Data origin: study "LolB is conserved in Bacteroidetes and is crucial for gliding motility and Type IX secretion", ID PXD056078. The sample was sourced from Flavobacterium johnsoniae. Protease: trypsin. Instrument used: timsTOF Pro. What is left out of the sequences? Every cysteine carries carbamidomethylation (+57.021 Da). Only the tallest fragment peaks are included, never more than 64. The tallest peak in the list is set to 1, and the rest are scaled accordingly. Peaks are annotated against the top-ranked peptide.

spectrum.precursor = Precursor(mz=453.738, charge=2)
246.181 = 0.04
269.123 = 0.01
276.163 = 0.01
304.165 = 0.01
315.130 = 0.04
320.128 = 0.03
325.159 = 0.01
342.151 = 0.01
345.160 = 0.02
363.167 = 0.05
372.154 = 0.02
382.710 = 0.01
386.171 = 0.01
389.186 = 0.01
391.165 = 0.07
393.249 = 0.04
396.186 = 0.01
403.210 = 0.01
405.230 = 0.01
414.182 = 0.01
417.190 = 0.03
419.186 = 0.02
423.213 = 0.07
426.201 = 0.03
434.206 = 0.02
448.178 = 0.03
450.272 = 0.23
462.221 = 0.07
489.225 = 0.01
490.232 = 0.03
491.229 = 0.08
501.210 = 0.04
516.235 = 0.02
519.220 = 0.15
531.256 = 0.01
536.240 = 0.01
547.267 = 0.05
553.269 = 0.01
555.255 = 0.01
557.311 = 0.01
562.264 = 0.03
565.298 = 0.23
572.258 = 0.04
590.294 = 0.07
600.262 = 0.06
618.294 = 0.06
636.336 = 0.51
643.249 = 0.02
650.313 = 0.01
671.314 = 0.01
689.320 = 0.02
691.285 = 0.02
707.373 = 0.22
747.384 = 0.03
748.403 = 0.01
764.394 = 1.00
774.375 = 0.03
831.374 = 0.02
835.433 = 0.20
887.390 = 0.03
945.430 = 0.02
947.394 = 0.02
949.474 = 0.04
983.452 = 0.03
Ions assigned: 246.18 [y2 +VK] | 393.25 [y3 +F] | 450.27 [y4 +G] | 565.30 [y5 +D] | 636.34 [y6 +A] | 707.37 [y7 +A] | 764.39 [y8 +G] | 835.43 [y9 +A] | 304.17 [int(GFV)] | 315.13 [int(GAAD)]
Possible sequences: {"AAGAADGFVK": "99%"}
PTMs: none
Elemental formula: C40H63N11O13
Theoretical neutral mass: 905.4607 Da
Matched intensity: 61%
Backbone bonds with an ion: 8 of 9
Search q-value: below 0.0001
Neutral mass: 905.461 Da